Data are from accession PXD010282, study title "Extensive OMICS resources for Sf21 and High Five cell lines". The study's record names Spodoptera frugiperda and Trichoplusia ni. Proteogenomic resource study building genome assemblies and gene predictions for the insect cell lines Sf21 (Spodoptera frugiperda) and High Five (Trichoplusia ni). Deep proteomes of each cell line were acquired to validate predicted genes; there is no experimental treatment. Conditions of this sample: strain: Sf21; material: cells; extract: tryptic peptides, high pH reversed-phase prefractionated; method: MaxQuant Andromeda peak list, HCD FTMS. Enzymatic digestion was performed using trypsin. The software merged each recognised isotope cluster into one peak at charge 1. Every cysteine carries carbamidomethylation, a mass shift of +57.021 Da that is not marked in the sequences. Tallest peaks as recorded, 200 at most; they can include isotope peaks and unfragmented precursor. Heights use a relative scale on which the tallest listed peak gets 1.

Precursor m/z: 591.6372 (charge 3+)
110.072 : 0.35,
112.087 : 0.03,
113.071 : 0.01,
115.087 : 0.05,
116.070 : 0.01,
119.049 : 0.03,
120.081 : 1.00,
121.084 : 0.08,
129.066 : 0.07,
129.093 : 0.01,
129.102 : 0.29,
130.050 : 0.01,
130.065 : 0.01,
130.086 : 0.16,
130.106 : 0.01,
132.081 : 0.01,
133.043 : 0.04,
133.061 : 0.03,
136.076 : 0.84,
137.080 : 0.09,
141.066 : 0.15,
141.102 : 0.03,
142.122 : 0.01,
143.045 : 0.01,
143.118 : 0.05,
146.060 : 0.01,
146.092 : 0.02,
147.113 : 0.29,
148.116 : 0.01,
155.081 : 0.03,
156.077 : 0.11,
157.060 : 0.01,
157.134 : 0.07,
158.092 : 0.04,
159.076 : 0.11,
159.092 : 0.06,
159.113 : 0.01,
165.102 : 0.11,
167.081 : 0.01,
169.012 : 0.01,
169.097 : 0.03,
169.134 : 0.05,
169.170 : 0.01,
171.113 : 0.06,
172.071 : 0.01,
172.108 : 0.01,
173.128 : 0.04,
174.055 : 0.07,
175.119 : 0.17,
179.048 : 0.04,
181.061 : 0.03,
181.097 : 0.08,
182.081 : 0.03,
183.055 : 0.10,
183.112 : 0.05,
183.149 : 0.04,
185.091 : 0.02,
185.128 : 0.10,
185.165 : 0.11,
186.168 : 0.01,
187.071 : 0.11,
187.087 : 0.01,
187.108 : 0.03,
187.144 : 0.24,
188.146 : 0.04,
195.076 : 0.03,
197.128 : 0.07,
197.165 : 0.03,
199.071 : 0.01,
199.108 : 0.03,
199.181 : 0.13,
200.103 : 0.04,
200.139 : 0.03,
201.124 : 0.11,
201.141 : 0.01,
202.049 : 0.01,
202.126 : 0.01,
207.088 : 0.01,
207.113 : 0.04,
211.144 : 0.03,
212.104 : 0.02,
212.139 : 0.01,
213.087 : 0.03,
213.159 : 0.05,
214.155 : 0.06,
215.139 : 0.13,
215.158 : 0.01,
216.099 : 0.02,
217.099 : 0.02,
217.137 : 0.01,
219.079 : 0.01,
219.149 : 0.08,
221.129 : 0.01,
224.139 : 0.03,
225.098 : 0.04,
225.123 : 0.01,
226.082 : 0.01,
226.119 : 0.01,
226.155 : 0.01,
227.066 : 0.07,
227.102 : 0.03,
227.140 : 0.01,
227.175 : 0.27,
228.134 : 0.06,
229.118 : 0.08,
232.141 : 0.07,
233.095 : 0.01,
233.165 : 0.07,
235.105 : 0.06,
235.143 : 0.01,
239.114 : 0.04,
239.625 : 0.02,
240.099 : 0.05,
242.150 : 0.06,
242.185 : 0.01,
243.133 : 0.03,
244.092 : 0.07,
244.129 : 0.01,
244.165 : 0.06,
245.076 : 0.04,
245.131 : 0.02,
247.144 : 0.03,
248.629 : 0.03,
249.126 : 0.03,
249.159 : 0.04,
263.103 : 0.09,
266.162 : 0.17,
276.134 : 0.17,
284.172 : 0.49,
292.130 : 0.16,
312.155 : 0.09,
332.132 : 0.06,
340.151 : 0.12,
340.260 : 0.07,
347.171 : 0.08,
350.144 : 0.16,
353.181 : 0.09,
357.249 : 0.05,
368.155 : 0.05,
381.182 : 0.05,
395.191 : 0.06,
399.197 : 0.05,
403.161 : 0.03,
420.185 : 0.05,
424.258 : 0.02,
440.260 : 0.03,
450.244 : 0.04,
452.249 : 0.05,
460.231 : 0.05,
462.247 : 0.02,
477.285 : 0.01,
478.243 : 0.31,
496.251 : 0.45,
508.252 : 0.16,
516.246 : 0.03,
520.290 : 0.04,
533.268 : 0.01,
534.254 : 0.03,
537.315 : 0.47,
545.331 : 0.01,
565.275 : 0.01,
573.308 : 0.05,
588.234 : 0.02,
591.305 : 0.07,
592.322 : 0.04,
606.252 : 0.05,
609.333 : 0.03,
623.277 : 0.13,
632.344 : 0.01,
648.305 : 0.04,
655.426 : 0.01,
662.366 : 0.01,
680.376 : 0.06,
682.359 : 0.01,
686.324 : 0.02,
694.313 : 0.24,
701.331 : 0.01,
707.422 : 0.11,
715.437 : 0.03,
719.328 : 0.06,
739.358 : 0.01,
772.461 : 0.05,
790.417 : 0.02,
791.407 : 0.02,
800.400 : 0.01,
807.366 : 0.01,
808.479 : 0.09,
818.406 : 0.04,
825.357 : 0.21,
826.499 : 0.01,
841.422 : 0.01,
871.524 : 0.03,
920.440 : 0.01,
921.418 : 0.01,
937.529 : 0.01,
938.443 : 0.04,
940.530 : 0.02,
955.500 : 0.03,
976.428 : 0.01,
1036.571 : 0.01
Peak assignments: 147.11 y1 +K; 284.17 y2 +H; 399.20 y3 +N[+0.9840]; 200.10 y3++; 496.25 y4 +P; 248.63 y4++; 609.33 y5 +L; 680.38 y6 +A; 955.50 y8 +FQ; 187.07 b2 +AD; 606.25 b5 +YQQ; 719.33 b6 +L; 818.41 b7 +V; 129.10 y1-H2O; 130.09 y1-NH3; 266.16 y2-H2O; 478.24 y4-H2O; 791.41 y7-NH3; 701.33 b6-H2O; 800.40 b7-H2O; 159.08 a2; 347.17 int(FQA); 350.14 int(PN[+0.9840]H); 420.19 int(YQQ); 533.27 int(YQQL); 110.07 imm H; 120.08 imm F; 136.08 imm Y; 121.08 imm F isotope; 137.08 imm Y isotope; 148.12 y1 isotope
Proposed peptide: ADYQQLVFQALPN[+0.9840]HK
Estimated probability: 0.99
Mods: deamidation on N13 | Molecular formula: C81H121N21O24 | Theoretical neutral mass: 1771.8893 Da | Error: +0.2 ppm | Intensity explained: 40% | Bonds covered: 10 of 14 | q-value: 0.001 | Observed mass: 1771.890 Da | Order not shown by the fragments: A1-D2, Y3-Q5, F8-Q9